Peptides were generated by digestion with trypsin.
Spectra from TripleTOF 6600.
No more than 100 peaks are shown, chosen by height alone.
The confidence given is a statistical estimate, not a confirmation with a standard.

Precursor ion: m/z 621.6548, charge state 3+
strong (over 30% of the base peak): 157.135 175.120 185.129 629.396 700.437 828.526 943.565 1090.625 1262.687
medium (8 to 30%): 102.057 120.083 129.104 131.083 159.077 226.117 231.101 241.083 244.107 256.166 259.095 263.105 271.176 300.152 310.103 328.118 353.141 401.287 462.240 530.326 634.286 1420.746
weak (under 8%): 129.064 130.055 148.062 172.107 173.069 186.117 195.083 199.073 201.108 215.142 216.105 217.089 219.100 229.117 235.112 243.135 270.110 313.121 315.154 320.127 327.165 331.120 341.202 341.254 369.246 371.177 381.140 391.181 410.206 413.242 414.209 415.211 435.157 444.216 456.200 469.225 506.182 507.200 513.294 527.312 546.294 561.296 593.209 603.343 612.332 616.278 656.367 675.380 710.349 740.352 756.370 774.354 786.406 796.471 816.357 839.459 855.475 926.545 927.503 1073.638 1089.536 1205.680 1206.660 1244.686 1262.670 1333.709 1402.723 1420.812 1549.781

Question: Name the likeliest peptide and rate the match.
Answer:
  ALEESAGDFDKAVEILR 99%

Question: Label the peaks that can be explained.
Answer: 175.120 y(1), 401.287 y(3), 530.326 y(4), 629.396 y(5), 700.437 y(6), 828.526 y(7), 943.565 y(8), 1090.625 y(9), 1262.670 y(11), 1333.709 y(12), 1420.746 y(13), 1549.781 y(14), 185.129 b(2), 271.176 y(2)-NH3, 513.294 y(4)-NH3, 926.545 y(8)-NH3, 1244.686 y(11)-H2O, 1402.723 y(13)-H2O, 157.135 a(2), 129.064 int. AG, 131.083 int. SA-CO, 159.077 int. SA, 229.117 int. VE, 241.083 int. EE-H2O, 243.135 int. LE, 259.095 int. EE, 263.105 int. DF, 413.242 int. AVEI, 120.083 imm. F